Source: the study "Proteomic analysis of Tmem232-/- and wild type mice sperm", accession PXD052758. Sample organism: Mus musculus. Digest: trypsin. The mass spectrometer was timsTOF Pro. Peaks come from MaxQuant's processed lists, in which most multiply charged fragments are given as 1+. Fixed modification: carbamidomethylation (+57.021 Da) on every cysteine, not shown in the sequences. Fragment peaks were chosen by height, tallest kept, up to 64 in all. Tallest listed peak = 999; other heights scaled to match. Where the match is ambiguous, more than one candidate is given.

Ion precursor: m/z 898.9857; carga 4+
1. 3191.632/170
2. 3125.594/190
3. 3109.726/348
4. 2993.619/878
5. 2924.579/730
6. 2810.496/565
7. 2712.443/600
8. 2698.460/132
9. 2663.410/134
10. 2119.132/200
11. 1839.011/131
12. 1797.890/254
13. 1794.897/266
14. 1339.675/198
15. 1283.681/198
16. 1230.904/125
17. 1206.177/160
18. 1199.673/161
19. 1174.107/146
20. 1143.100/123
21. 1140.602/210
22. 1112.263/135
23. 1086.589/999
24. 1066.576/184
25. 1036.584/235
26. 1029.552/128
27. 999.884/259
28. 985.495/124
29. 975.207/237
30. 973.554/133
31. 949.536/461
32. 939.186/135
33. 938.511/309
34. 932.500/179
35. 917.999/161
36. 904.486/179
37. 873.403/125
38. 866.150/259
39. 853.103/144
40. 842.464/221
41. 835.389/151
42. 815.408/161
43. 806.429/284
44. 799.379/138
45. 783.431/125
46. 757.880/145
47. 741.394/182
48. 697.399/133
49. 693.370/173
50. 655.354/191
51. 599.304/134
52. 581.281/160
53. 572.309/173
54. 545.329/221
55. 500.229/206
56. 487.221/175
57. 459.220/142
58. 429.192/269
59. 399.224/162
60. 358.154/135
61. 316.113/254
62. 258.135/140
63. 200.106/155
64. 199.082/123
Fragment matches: 1086.589 y10+, 2810.496 y26+, 949.536 y9+, 866.150 y24+++, 316.113 ADE internal, 975.207 y27+++, 1036.584 y29+++, 545.329 y5+, 842.464 y23+++, 904.486 y25+++, 932.500 y9-NH3+, 399.224 ALVD internal, 917.999 b18-H2O++, 1199.673 y11+, 459.220 DTNK internal, 599.304 b6+, 783.431 b8+
ID: GLADELALVDADTNKLRGEALDLLHGSLFLSTPK
Conf.: 0.90
Other candidates: -
Mods: none; Elemental formula: C159H262N42O52; Monoisotopic mass: 3591.9148 Da; Matched intensity: 32%; Bonds covered: 11 of 33; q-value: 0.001; Taxon: Mus musculus; Order not shown by the fragments: G1-E5, D12-L23, G26-F29, L30-K34